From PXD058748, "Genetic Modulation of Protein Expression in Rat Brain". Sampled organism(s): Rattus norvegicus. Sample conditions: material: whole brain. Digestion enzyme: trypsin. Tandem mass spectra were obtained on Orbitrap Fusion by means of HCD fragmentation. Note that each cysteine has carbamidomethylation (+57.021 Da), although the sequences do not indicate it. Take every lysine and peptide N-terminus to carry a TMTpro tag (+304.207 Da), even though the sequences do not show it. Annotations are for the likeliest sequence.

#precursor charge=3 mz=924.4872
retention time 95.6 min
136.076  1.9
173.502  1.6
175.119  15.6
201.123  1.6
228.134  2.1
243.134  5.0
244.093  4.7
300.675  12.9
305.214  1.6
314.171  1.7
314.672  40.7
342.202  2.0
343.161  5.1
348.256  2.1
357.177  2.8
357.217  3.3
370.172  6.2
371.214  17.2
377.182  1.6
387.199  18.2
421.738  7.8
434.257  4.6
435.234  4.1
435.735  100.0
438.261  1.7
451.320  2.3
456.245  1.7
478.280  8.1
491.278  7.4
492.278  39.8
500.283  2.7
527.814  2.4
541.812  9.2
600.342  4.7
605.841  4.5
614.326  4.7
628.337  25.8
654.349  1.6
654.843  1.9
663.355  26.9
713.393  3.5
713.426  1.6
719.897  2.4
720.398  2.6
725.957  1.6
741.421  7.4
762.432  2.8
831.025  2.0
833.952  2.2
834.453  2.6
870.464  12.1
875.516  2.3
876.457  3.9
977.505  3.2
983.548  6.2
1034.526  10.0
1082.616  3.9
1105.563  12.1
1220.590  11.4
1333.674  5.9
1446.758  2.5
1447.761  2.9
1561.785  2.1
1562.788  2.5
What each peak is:
m/z 175.119: y1 +R
m/z 387.199: y3 +PD
m/z 500.283: y4 +I
m/z 614.326: y5 +N
m/z 713.393: y6 +V
m/z 876.457: y7 +Y
m/z 977.505: y8 +T
m/z 1034.526: y9 +G
m/z 1105.563: y10 +A
m/z 1220.590: y11 +D
m/z 1333.674: y12 +L
m/z 1446.758: y13 +L
m/z 1561.785: y14 +D
m/z 434.257: b1 +E
m/z 491.278: b2 +G
m/z 628.337: b3 +H
m/z 314.672: b3++
m/z 741.421: b4 +I
m/z 371.214: b4++
m/z 870.464: b5 +E
m/z 435.735: b5++
m/z 983.548: b6 +I
m/z 492.278: b6++
m/z 1082.616: b7 +V
m/z 541.812: b7++
m/z 605.841: b8++ +Q
m/z 663.355: b9++ +D
m/z 719.897: b10++ +L
m/z 833.952: b12++ +LD
m/z 370.172: y3-NH3
m/z 654.349: b9-H2O++
m/z 654.843: b9-NH3++
m/z 600.342: a3
m/z 713.426: a4
m/z 228.134: int VQ
m/z 243.134: int IE
m/z 244.093: int QD
m/z 342.202: int EIV
m/z 343.161: int VQD
m/z 357.177: int QDL
m/z 377.182: int YVN
m/z 456.245: int IVQD
m/z 136.076: imm Y
m/z 305.214: intact tag
m/z 720.398: b10++ isotope
m/z 834.453: b12++ isotope
m/z 1447.761: y13 isotope
m/z 1562.788: y14 isotope
Likeliest peptide: EGHIEIVQDLLDAGTYVNIPDR - almost certain, 99%
Calculated mass: 2770.4462 Da; Error: -2.3 ppm; Explained intensity: 89%; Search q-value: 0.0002; Protein: Kinase D-interacting substrate of 220 kDa (Kidins220, Q9EQG6); Position in protein: 246-267; Order not fixed by the main ion series: P20-D21